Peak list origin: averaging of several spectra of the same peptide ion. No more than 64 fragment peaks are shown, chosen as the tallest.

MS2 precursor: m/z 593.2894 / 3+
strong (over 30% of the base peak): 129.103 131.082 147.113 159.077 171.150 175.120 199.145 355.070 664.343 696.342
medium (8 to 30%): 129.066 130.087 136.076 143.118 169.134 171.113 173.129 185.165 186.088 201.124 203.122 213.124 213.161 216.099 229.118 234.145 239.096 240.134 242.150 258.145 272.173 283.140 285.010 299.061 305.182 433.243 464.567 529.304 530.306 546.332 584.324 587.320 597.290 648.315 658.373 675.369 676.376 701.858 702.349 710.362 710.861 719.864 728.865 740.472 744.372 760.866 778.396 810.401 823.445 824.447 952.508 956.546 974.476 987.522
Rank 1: SAVEPFIRDDM[+15.9949]SPAAR
P(correct): 90%
Other contenders: none close
Mods: oxidation on M11
Formula: C75H120N22O26S
Matched intensity: 31%
Order not shown by the fragments: S1-A2, P5-D10, M11-A15
Peak assignments: 131.082 a2, 159.077 b2, 175.120 y1, 240.134 b3-H2O, 258.145 b3, 584.324 y6-CH4SO, 648.315 y6, 664.343 y12-CH4SO^2, 696.342 y12^2, 728.865 y13-CH4SO^2, 744.372 int(PFIRDD), 760.866 y13^2, 778.396 y14-CH4SO^2, 810.401 y14^2

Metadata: Sample origin: Escherichia coli. Peptides were fragmented with HCD.